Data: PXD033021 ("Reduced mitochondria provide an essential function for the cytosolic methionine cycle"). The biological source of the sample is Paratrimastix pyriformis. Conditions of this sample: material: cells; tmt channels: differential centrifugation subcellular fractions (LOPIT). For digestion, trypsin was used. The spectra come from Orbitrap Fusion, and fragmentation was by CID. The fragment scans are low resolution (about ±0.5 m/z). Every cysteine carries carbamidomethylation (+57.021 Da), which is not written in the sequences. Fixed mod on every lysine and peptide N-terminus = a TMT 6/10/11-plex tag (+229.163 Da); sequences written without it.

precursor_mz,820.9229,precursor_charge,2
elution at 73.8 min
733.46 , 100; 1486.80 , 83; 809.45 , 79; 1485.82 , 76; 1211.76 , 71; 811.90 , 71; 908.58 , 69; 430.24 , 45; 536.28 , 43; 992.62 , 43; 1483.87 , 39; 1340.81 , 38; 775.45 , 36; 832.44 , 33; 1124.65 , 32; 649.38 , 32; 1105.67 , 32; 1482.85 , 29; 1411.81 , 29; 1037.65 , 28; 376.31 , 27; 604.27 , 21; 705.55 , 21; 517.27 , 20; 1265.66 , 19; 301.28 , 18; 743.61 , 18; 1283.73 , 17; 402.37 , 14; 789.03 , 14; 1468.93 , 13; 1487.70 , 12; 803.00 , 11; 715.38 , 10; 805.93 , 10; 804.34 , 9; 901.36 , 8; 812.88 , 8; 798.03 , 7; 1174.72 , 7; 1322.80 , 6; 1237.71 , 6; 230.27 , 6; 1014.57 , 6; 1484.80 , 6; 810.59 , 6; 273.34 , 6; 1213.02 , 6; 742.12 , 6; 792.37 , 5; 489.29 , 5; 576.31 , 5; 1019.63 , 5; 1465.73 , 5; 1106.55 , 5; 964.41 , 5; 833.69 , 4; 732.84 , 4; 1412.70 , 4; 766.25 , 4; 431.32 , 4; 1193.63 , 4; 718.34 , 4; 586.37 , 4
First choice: AESSEVCLCK
Chance of being right: 0.99
Modifications: only the fixed ones; Calculated mass: 1639.8315 Da; Precursor mass error: -0.2 ppm; Cleavage: one end was not made by the enzyme
Fragment assignments:
- y1, 376.31
- y2, 536.28
- y3, 649.38
- y4, 809.45
- y5, 908.58
- y6, 1037.65
- y7, 1124.65
- y8, 1211.76
- y9, 1340.81
- b1, 301.28
- b2, 430.24
- b3, 517.27
- b4, 604.27
- b5, 733.46
- b6, 832.44
- b7, 992.62
- b8, 1105.67
- b9, 1265.66
- y4-NH3, 792.37
- y6-H2O, 1019.63
- y8-H2O, 1193.63
- y9-H2O, 1322.80
- b4-H2O, 586.37
- b5-H2O, 715.38
- a1, 273.34
- a2, 402.37
- a3, 489.29
- a4, 576.31
- a9, 1237.71
- parent-H2O++, 811.90
- b2 isotope, 431.32
- y4 isotope, 810.59